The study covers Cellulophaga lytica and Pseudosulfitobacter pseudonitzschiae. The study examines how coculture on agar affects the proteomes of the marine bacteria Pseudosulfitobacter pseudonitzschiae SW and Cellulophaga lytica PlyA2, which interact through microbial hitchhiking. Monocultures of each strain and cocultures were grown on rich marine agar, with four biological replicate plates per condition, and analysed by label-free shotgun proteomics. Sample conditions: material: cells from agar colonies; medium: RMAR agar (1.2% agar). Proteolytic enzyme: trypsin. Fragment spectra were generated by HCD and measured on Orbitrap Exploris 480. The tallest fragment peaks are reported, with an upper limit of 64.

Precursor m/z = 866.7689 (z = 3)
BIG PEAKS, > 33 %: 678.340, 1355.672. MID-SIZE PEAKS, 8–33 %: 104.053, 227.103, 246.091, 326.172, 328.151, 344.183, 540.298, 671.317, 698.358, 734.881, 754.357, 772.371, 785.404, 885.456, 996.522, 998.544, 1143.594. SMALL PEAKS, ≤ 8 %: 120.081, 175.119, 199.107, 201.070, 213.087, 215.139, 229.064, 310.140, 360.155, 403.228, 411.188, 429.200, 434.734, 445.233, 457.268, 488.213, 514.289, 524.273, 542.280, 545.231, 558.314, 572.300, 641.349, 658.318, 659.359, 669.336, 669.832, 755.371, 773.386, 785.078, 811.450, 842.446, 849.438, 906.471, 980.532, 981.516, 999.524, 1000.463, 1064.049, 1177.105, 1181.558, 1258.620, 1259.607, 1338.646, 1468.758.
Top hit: MNPETTLETLIPDFQGIGTHLDR
Estimated probability: 0.99
Other contenders: n/a
Modified residues: none
Chemical formula: C113H180N30O38S
Calculated monoisotopic mass: 2597.2796 Da
Precursor mass error: +2.0 ppm
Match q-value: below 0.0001
Protein's organism: Cellulophaga lytica
Measured neutral mass: 2597.285 Da
Order not fixed by the main ion series: M1-N2, P3-E4, T5-L7, E8-L10, G18-H20, L21-D22
Fragment matches: y12 = 1355.672 | y12(2+) = 678.340 | y6 = 698.358 | b2 = 246.091 | M immonium = 104.053 | y13(2+) = 734.881 | internal-PE = 227.103 | internal-PET = 328.151 | y9 = 996.522 | y10 = 1143.594 | internal-TLE = 344.183 | internal-IPD = 326.172 | y13 = 1468.758 | y10(2+) = 572.300 | y12-17(2+) = 669.832 | internal-PD = 213.087 | b2-17 = 229.064 | internal-PDFQ = 488.213 | y21(3+) = 785.078 | y1 = 175.119 | internal-PE-28 = 199.107 | y11 = 1258.620 | internal-TL = 215.139 | internal-PDF = 360.155 | y16(2+) = 906.471 | internal-PET-18 = 310.140 | y21(2+) = 1177.105 | y12-18(2+) = 669.336 | internal-LETL = 457.268 | internal-PETTL = 542.280 | internal-PETT = 429.200 | y7 = 811.450 | y12-17 = 1338.646 | y3 = 403.228 | internal-ETTL = 445.233 | internal-PDFQGI = 658.318 | y19(2+) = 1064.049 | y8(2+) = 434.734 | F immonium = 120.081